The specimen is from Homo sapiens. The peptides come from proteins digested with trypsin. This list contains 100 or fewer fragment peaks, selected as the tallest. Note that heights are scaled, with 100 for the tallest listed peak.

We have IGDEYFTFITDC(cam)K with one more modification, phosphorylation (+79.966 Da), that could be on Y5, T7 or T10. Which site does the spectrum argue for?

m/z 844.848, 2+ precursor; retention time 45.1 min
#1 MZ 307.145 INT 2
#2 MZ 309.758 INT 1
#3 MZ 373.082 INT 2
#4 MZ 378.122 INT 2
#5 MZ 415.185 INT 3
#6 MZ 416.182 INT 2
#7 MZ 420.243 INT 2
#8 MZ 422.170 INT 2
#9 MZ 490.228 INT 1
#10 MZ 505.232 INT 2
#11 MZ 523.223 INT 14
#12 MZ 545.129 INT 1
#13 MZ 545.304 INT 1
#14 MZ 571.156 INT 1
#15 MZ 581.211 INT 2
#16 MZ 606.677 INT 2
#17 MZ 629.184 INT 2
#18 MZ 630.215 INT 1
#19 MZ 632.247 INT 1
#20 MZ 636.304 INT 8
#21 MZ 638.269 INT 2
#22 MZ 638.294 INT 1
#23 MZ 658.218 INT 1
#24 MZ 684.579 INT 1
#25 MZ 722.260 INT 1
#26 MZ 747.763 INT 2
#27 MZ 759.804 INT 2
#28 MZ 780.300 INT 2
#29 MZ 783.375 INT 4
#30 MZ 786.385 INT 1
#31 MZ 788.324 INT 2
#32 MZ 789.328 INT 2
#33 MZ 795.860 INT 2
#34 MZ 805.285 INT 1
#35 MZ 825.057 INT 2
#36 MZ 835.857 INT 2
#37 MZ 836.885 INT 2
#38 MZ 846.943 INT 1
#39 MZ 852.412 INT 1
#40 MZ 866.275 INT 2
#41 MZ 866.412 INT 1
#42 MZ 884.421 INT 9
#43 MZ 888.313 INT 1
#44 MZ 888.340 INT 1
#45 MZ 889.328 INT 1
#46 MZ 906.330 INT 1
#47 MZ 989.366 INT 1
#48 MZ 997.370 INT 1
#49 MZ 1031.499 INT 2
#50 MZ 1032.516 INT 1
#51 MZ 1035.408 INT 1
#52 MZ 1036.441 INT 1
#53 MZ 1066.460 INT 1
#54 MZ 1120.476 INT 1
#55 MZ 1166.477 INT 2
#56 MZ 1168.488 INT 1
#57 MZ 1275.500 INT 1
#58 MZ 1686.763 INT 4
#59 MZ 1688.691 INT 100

The ions b5 at 658.218, y7 at 884.421 and y8 at 1031.499 fit Y5 and not T7. The ions y4 at 523.223, y5 at 636.304 and y7 at 884.421 fit Y5 and not T10. The site is Y5, and the peptide is written IGDEY(ph)FTFITDC(cam)K.

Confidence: confident, 99%
Fragment annotation: [(307.145, "y2"), (415.185, "b4"), (422.170, "y3"), (523.223, "y4"), (545.129, "int(GDEY(ph))"), (636.304, "y5"), (658.218, "b5"), (759.804, "y11^2+"), (783.375, "y6"), (788.324, "y12^2+"), (795.860, "precursor-H3PO4^2+"), (805.285, "b6"), (835.857, "precursor-H2O^2+"), (866.412, "y7-H2O"), (884.421, "y7"), (888.313, "b7-H2O"), (906.330, "b7"), (1031.499, "y8"), (1035.408, "b8-H2O"), (1166.477, "b9"), (1688.691, "precursor")]